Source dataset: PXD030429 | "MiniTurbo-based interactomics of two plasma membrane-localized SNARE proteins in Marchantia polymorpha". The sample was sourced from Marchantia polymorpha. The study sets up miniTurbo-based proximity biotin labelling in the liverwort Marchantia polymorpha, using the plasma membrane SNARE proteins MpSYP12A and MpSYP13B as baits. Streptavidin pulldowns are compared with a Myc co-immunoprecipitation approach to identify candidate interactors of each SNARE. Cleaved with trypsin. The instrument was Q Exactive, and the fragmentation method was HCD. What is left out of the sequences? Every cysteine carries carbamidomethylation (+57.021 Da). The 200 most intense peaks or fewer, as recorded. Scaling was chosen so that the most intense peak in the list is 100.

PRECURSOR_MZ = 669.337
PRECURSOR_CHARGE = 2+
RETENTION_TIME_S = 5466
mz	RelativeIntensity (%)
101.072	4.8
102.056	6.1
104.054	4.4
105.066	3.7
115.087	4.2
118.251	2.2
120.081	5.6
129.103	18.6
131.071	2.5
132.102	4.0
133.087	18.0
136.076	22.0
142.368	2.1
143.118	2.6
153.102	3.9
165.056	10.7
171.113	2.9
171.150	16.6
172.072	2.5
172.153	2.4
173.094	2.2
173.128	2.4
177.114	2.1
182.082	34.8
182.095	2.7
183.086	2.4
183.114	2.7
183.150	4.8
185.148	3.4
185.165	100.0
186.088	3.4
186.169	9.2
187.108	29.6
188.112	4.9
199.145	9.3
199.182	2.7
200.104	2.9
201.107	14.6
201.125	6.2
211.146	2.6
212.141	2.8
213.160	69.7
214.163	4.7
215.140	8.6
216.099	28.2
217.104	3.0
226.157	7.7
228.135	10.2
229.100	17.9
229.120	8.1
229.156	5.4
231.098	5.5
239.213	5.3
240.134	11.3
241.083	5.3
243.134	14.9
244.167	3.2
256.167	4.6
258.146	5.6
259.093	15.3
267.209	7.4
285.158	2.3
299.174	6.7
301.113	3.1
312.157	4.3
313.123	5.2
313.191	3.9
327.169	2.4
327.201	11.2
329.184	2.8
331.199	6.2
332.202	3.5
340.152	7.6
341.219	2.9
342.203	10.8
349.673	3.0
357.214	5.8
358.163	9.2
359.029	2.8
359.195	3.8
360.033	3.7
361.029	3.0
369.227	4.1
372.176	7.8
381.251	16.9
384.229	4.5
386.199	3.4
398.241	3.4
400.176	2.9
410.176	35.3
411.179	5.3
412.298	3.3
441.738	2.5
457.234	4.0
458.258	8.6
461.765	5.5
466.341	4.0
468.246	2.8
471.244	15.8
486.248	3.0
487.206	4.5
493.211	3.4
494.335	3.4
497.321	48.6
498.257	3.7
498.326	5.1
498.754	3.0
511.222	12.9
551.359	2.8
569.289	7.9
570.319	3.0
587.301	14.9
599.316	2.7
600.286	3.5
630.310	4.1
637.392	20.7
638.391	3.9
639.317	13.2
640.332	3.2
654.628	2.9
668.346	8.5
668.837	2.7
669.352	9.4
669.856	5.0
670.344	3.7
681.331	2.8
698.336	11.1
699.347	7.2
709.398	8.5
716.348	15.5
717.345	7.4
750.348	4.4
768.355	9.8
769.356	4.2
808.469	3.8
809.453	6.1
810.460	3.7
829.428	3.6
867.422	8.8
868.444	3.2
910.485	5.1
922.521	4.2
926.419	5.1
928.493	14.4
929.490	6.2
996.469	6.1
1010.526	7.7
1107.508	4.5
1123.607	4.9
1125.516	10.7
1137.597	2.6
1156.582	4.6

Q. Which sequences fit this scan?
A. VLEEVEKTPMY (very strong)

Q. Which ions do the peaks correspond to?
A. 102.06 is E immonium, 104.05 is M immonium, 136.08 is Y immonium, 182.08 is y1, 183.09 is y1+i, 185.17 is a2, 186.17 is a2+i, 213.16 is b2, 214.16 is b2+i, 313.12 is y2, 327.20 is internal KTP, 340.15 is internal EEV-18, 342.20 is b3, 357.21 is internal VEK, 358.16 is internal EEV, 359.20 is internal EKT, 372.18 is internal LEE, 410.18 is y3, 411.18 is y3+i, 458.26 is internal VEKT, 471.24 is b4, 487.21 is internal EEVE, 493.21 is y4-18, 511.22 is y4, 570.32 is b5, 639.32 is y5, 750.35 is y6-18, 768.36 is y6, 769.36 is y6+i, 809.45 is b7-18, 810.46 is b7-18+i, 867.42 is y7, 910.49 is b8-18, 928.49 is b8, 929.49 is b8+i, 996.47 is y8, 1107.51 is y9-18, 1125.52 is y9, 1156.58 is b10